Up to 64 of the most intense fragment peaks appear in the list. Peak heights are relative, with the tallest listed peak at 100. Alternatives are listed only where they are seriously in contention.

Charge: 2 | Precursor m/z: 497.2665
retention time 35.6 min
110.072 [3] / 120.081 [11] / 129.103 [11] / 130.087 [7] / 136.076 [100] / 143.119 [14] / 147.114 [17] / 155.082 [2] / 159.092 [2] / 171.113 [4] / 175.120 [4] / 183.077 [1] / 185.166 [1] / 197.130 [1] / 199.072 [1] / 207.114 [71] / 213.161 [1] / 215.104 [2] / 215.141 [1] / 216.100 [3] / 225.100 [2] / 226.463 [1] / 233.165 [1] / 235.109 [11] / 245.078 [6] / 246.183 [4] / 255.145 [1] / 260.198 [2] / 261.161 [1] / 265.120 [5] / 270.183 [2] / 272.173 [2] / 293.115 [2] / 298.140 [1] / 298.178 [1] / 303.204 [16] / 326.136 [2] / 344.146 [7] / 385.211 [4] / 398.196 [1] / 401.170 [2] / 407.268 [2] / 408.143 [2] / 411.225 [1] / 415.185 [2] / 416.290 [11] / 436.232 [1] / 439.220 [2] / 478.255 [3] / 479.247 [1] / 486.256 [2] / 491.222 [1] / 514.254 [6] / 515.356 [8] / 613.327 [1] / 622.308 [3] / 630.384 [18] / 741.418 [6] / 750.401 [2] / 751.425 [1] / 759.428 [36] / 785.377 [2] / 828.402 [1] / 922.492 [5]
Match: AYEDVLGVK
Match confidence: almost certain
Runners-up: none
Modified residues: none
Chemical formula: C45H72N10O15
Precursor mass error: +0.6 ppm
Bond coverage: 8 of 8
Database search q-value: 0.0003
Neutral mass: 992.518 Da
Ion assignments: y1-H2O 129.103 | y1-NH3 130.087 | immonium Y 136.076 | internal LG-CO 143.119 | y1 147.114 | internal LG 171.113 | internal VL-CO 185.166 | a2 207.114 | internal VL 213.161 | internal DV 215.104 | b2 235.109 | internal ED 245.078 | y2 246.183 | internal YE-CO 265.120 | internal VLG 270.183 | internal YE 293.115 | y3 303.204 | internal EDV-H2O 326.136 | internal EDV 344.146 | internal DVLG 385.211 | internal YED 408.143 | y4 416.290 | y5 515.356 | y6 630.384 | y7-H2O 741.418 | y7 759.428 | y8 922.492

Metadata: Proteolytic enzyme: trypsin. The data were collected using HCD fragmentation.